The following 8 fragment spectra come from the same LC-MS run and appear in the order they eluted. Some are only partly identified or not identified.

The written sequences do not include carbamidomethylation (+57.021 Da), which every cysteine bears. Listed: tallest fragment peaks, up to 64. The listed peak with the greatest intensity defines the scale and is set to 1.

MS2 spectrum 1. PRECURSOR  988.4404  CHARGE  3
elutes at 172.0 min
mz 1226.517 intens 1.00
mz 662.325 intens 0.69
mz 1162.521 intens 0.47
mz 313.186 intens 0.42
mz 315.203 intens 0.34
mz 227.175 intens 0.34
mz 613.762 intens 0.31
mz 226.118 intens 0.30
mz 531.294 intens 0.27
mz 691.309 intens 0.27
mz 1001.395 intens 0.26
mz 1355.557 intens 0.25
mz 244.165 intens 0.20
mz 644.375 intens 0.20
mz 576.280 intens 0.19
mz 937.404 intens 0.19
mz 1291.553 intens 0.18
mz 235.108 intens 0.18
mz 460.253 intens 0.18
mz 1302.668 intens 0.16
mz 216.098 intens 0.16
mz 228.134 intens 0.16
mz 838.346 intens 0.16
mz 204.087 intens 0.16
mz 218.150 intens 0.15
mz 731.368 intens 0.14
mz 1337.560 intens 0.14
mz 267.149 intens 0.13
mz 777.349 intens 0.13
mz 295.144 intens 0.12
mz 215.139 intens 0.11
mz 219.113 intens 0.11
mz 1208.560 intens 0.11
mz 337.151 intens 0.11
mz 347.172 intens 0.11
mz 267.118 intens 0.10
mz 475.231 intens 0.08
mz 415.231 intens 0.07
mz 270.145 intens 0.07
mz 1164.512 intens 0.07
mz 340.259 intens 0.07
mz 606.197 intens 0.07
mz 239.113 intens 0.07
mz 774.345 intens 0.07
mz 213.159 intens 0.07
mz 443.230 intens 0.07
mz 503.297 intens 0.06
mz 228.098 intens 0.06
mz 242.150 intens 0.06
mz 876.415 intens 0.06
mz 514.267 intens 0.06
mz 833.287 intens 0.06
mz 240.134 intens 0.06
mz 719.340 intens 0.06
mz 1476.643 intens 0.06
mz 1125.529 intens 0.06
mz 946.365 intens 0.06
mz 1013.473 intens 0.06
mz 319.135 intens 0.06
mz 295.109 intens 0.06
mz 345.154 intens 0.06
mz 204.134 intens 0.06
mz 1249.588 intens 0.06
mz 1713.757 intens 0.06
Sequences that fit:
1) ALQFALN(+0.98)CCGLSGTIEPQYM(+15.99)DTCPAK selected as M+1 0.85
2) something else 0.15
Peak assignments:
215.139	internal TI
218.150	y2
219.113	internal FA
226.118	internal PQ
242.150	internal LQ
313.186	b3
315.203	y3
337.151	y6-H2O 2+
347.172	internal QFA
443.230	b4-NH3
460.253	b4
475.231	y4
503.297	a5
514.267	b5-NH3
531.294	b5
576.280	y5
613.762	y10 2+
644.375	b6
691.309	y6
774.345	y7-CH4SO
838.346	y7
937.404	y8-CH4SO
1001.395	y8
1162.521	y10-CH4SO
1226.517	y10
1249.588	b11
1291.553	y11-CH4SO
1337.560	y11-H2O
1355.557	y11
1476.643	b14-H2O
1713.757	y15

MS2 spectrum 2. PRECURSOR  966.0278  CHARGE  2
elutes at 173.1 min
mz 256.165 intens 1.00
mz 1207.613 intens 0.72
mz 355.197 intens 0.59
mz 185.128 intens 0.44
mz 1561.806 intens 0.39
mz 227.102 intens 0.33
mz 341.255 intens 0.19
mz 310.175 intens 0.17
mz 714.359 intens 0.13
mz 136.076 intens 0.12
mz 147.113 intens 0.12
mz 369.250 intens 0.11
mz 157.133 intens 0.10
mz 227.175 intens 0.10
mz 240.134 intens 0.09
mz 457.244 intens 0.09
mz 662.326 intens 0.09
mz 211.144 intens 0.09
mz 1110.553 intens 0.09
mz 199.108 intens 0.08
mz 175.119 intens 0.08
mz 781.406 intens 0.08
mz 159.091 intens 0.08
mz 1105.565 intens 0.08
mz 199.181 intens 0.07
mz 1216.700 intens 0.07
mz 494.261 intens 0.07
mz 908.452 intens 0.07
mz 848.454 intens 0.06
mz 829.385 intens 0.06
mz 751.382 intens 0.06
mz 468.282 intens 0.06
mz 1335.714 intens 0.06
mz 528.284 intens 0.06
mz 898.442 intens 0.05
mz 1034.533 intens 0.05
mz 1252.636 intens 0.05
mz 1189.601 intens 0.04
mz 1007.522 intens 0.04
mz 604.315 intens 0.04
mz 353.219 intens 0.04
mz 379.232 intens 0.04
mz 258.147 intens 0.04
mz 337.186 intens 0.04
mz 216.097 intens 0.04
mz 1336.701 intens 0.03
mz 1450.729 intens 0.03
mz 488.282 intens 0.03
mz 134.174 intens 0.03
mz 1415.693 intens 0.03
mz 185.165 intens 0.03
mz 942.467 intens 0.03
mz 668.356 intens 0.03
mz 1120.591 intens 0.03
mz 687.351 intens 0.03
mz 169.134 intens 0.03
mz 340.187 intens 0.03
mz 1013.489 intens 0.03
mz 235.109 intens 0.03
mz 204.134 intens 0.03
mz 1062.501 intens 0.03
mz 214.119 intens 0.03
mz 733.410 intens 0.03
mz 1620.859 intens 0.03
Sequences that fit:
1) LAALPEKPPAIDWAFYK selected as M+1 0.99
Peak assignments:
136.076	immonium Y
147.113	y1
157.133	a2
159.091	immonium W
185.128	b2
199.108	internal PE-CO
211.144	internal LP
227.102	internal PE
240.134	internal EK-H2O
256.165	b3
258.147	internal EK
310.175	y2
337.186	internal PEK-H2O
340.187	internal LPE
341.255	a4
353.219	internal AALP
355.197	internal PEK
369.250	b4
379.232	internal PPAI
457.244	y3
468.282	internal LPEK
494.261	internal PPAID
528.284	y4
604.315	y10 2+
668.356	y11 2+
714.359	y5
781.406	y13 2+
829.385	y6
942.467	y7
1110.553	y9
1189.601	y10-H2O
1207.613	y10
1216.700	b12
1335.714	y11
1561.806	y13
1620.859	b15

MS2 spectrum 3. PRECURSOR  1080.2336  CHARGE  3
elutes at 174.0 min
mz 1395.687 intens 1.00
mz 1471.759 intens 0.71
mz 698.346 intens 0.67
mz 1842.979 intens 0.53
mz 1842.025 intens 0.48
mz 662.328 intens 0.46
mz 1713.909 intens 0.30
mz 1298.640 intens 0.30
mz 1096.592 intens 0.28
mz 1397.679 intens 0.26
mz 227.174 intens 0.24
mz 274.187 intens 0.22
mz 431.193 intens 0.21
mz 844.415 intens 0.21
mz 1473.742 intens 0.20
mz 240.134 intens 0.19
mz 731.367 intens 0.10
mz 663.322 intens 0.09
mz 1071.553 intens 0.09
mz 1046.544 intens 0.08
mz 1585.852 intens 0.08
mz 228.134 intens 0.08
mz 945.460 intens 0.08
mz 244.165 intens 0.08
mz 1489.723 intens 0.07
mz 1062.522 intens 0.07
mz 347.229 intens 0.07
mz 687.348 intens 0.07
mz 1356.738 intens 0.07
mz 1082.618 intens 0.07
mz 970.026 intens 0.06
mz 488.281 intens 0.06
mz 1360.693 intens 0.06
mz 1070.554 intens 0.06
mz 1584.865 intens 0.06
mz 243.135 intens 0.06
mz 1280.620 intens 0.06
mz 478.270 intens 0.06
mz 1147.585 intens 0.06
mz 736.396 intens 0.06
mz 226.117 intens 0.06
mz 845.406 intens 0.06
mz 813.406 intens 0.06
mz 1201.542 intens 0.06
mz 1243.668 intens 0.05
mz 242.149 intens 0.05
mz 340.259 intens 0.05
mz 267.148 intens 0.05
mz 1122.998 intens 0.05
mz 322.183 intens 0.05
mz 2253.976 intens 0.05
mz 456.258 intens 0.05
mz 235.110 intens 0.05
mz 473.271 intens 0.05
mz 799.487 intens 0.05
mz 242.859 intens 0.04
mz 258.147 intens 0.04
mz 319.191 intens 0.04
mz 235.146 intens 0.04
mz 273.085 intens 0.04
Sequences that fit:
1) VISLSDRPLDFLDLEKPPQQTPQSEEVR selected as M+2 0.90
Peak assignments:
226.117	internal PQ
240.134	internal EK-H2O
243.135	internal LE
258.147	internal EK
274.187	y2
698.346	y12 2+
736.396	b13 2+
844.415	y7
945.460	y8
970.026	b17 2+
1046.544	y27 3+
1062.522	y18-NH3 2+
1096.592	b10
1243.668	b11
1280.620	y11-H2O
1298.640	y11
1356.738	b12
1360.693	y23-NH3 2+
1395.687	y12
1471.759	b13
1473.742	b26-NH3 2+
1584.865	b14
1713.909	b15
1842.025	b16

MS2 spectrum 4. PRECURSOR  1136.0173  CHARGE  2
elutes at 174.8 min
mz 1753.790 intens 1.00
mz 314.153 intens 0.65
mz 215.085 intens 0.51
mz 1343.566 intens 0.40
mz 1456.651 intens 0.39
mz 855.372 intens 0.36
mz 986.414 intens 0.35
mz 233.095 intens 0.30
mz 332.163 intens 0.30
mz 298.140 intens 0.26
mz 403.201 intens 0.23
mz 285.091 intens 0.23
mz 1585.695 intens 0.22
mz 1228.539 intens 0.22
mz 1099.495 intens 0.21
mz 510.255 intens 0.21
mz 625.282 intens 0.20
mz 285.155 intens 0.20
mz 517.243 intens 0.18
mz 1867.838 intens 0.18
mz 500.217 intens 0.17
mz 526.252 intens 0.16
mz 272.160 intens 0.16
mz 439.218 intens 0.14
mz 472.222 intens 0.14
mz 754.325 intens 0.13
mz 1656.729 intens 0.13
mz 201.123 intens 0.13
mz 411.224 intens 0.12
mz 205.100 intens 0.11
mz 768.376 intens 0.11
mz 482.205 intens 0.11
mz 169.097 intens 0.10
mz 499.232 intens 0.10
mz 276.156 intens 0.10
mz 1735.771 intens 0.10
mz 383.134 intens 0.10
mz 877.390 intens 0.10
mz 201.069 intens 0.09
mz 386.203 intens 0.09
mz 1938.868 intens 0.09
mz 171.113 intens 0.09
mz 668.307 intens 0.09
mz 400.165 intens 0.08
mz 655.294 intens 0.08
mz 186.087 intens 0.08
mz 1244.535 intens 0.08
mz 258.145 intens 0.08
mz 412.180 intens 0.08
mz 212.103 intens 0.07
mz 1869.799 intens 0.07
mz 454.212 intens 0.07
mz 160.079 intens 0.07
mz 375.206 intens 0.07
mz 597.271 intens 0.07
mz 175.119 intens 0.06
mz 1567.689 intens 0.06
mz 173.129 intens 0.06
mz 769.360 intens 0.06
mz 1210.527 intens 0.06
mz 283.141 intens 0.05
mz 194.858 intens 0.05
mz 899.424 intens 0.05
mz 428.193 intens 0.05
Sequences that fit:
1) MTVANPAELDELMTEDAYEK selected as M+1 0.99
Peak assignments:
169.097	internal PA
171.113	internal VA
173.129	internal TV-CO
186.087	internal AN
201.123	internal TV
205.100	a2
212.103	internal NP
215.085	b2-H2O
233.095	b2
258.145	y2-H2O
272.160	internal TVA
276.156	y2
283.141	internal ANP
285.155	internal VAN
298.140	internal PAE
314.153	b3-H2O
332.163	b3
375.206	a4
386.203	internal TVAN
403.201	b4
411.224	internal PAEL
412.180	internal NPAE
439.218	y3
499.232	b5-H2O
500.217	b5-NH3
510.255	y4
517.243	b5
526.252	internal PAELD
597.271	b6-NH3
625.282	y5
655.294	internal PAELDE
668.307	b7-NH3
754.325	y6
855.372	y7
877.390	y15 2+
986.414	y8
1099.495	y9
1210.527	y10-H2O
1228.539	y10
1343.566	y11
1456.651	y12
1567.689	y13-H2O
1585.695	y13
1656.729	y14
1735.771	y15-H2O
1753.790	y15
1867.838	y16
1938.868	y17

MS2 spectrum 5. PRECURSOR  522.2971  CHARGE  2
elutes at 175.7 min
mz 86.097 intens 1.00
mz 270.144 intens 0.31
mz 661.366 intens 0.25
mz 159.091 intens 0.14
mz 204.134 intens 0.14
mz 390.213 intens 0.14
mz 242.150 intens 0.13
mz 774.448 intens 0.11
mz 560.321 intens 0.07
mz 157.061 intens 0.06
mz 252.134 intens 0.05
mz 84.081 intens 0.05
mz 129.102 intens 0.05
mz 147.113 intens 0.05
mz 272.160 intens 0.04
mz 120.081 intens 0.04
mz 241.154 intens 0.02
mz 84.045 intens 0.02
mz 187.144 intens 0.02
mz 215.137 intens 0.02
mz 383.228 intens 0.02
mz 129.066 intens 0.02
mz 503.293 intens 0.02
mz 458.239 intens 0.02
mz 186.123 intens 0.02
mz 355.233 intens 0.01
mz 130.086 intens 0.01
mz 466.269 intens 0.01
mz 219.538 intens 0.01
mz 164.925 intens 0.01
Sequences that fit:
1) (+27.99)-QLITGLWGK 0.85
2) something else 0.15
Peak assignments:
84.045	immonium Q-NH3
84.081	immonium K-NH3
86.097	immonium L/I
129.066	a1
129.102	y1-H2O
130.086	y1-NH3
147.113	y1
157.061	b1
159.091	immonium W
186.123	y2-H2O
187.144	internal IT-CO
204.134	y2
215.137	internal IT
242.150	a2
252.134	b2-H2O
270.144	b2
272.160	internal ITG
355.233	a3
383.228	b3
390.213	y3
458.239	internal TGLW
466.269	b4-H2O
503.293	y4
560.321	y5
661.366	y6
774.448	y7

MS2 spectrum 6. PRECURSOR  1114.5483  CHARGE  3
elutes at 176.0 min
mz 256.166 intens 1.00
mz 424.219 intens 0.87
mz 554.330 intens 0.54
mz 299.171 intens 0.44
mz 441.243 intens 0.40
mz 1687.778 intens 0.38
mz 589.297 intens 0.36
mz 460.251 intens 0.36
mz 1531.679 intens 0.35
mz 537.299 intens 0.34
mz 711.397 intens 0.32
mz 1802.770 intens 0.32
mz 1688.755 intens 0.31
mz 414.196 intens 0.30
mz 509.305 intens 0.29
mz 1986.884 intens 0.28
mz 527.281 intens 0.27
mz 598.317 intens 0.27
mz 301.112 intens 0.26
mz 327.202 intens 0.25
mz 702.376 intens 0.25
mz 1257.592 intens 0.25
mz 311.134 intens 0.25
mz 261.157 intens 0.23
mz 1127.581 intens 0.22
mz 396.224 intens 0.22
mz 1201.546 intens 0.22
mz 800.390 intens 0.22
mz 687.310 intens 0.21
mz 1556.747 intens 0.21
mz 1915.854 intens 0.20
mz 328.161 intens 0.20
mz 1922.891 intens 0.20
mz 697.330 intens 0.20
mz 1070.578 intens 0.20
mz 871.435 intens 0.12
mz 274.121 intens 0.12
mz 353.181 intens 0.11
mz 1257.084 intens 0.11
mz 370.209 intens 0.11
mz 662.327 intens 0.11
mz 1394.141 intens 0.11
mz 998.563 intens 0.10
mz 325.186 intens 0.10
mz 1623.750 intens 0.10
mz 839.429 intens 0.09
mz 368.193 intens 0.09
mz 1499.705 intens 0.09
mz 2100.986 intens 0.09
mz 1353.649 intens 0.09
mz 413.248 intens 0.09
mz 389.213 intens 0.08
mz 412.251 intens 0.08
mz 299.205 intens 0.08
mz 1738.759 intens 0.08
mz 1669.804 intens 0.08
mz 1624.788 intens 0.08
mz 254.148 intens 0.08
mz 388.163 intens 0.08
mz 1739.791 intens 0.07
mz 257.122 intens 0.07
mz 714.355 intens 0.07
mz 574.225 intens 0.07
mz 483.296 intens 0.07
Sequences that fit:
1) AAIANLCIGDQ(+0.98)IIAIDGVNTDNM(+15.99)THLEAQNK selected as M+1 0.55
2) AAIANLCIGDQIIAIDGVNTDNM(+15.99)THLEAQNK selected as M+2 0.30
Either deamidation, or the instrument picked a heavier isotope.
Peak assignments (first sequence):
256.166	b3
261.157	y2
274.121	internal LC
299.171	internal IAN
299.205	a4
327.202	b4
370.209	internal AIAN
388.163	internal NLC
389.213	y3
412.251	internal IANL
413.248	a5
424.219	b5-NH3
441.243	b5
460.251	y4
537.299	b6-NH3
554.330	b6
589.297	y5
697.330	b7-NH3
702.376	y6
714.355	b7
839.429	y7
1201.546	y10
1257.592	y23 2+
1394.141	y25 2+
1531.679	y13
1687.778	y15
1802.770	y16
1915.854	y17
1986.884	y18

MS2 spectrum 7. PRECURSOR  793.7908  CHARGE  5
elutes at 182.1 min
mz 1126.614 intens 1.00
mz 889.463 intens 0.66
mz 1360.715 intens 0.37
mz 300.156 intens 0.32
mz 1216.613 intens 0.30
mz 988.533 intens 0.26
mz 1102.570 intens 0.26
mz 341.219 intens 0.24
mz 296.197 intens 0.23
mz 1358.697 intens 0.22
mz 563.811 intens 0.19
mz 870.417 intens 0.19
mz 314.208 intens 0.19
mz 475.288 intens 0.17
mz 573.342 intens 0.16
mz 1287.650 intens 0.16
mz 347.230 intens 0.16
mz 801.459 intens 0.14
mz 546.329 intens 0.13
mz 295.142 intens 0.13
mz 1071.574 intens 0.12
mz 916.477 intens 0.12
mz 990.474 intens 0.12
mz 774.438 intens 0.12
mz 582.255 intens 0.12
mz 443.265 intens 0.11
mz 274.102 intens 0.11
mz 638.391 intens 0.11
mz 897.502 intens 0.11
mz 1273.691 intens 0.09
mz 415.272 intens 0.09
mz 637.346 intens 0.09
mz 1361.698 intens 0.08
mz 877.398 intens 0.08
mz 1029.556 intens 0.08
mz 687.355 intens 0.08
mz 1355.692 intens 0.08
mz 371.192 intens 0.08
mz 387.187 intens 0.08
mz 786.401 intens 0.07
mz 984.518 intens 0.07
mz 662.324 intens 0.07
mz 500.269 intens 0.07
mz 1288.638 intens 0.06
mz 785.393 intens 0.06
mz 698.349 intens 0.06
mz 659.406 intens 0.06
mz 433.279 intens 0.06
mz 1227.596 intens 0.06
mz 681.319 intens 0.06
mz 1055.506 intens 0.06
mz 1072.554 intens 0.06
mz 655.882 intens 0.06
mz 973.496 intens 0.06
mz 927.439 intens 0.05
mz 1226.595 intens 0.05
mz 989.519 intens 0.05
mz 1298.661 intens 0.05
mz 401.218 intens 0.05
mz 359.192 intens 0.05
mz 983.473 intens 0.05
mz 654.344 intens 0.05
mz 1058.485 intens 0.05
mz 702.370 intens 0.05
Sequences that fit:
1) TVVSADLLIDDRPDITGAEQNPTWEHVLFTACHNK selected as M+2 0.40
2) TVVSADLLIDDRPDITGAEQ(+0.98)NPTWEHVLFTACHNK selected as M+1 0.15
3) TVVSADLLIDDRPDITGAEQN(+0.98)PTWEHVLFTACHNK selected as M+1 0.05
4) something else 0.40
Either deamidation, or the instrument picked a heavier isotope.
Peak assignments (first sequence):
870.417	y14 2+
877.398	y7
927.439	y15 2+
990.474	y8
1055.506	y27 3+
1226.595	y10
1227.596	y10 M+1

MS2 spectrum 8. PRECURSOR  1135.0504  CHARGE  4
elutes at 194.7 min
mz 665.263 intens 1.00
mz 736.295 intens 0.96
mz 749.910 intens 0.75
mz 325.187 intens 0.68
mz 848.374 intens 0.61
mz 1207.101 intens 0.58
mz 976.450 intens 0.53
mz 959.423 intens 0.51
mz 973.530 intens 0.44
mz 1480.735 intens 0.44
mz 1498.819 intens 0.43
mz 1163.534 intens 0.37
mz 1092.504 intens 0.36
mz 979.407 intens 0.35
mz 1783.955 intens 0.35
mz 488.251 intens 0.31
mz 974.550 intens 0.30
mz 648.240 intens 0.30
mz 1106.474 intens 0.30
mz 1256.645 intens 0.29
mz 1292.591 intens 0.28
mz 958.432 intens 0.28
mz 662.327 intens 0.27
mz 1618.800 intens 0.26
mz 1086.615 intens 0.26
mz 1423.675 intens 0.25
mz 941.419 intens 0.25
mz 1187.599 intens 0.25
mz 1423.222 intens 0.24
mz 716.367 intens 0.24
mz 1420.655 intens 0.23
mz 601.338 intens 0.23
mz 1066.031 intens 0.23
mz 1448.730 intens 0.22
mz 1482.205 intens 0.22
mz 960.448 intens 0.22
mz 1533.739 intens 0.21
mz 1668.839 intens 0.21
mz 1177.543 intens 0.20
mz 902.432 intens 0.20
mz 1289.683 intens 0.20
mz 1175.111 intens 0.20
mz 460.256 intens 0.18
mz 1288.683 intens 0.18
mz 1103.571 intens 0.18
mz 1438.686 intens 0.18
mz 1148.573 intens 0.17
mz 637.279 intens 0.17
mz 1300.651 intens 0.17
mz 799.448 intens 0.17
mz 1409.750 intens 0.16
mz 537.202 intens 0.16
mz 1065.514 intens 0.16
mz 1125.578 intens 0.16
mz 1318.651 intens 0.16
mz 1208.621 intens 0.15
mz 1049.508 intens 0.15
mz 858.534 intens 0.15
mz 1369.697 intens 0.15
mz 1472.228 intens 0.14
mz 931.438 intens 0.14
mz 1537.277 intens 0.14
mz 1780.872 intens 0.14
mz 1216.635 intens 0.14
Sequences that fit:
1) NYSNWPTIPQVYLN(+0.98)GEFVGGCDILLQM(+15.99)HQNGDLVEELKK selected as M+1 0.90
Peak assignments:
325.187	y8 3+
488.251	internal PQVY
601.338	internal PQVYL
637.279	a5
648.240	b5-NH3
665.263	b5
716.367	internal PQVYLN(+0.98)
858.534	y7
958.432	b8-H2O
959.423	b8-NH3
976.450	b8
1175.111	y21-CH4SO 2+
1187.599	y31 3+
1207.101	y21 2+
1256.645	y22 2+
1300.651	b11
1409.750	y12
1423.222	y25 2+
1448.730	y26-CH4SO 2+
1472.228	y26-NH3 2+
1480.735	y26 2+
1537.277	y27 2+
1618.800	y28 2+
1780.872	y31 2+

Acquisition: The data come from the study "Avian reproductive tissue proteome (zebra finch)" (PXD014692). The sample was sourced from Taeniopygia guttata. Sample details: run type: fraction series; extract: RIPA buffer protein extract, SDS-PAGE in-gel tryptic digest. Digestion was done with trypsin. Acquired on Q Exactive with HCD.